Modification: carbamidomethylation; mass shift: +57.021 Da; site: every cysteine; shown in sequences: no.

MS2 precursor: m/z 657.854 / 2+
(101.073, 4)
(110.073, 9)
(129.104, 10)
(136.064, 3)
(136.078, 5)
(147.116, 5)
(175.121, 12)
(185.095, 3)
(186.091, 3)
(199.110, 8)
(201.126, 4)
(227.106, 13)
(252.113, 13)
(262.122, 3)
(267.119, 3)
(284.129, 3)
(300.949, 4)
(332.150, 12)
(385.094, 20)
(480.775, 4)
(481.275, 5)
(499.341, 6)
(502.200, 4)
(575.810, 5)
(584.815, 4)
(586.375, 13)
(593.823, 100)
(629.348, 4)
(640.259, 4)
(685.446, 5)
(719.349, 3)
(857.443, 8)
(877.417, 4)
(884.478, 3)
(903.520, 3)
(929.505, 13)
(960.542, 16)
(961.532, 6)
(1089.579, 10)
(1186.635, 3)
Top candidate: GAPEGW(+31.99)VSPVKR [high, 90%]
PTMs: dioxidation on W6 | Molecular formula: C58H91N17O18 | Calculated monoisotopic mass: 1313.6728 Da | Intensity explained: 61% | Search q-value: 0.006 | Protein match: Large ribosomal subunit protein uL16 (rplP, A0A1D2KCY3) | Protein's organism: Brochothrix thermosphacta | Neutral mass: 1313.693 Da
Annotation:
101.073  a2
175.121  y1
185.095  int(SP)
199.110  int(PE-CO)
227.106  int(PE)
284.129  int(PEG)
480.775  y8++
481.275  y8++ isotope
499.341  y4
502.200  int(PEGW(+31.99))
584.815  y10-H2O++
586.375  y5
593.823  y10++
629.348  y11++
685.446  y6
903.520  y7
960.542  y8
1089.579  y9
1186.635  y10

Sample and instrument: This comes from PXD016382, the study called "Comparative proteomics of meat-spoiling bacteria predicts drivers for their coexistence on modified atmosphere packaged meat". Conditions of this sample: material: bacterial cells; medium: meat simulation medium; time: exponential growth phase. The proteins were cleaved with trypsin. Data were collected with HCD fragmentation on Q Exactive HF-X.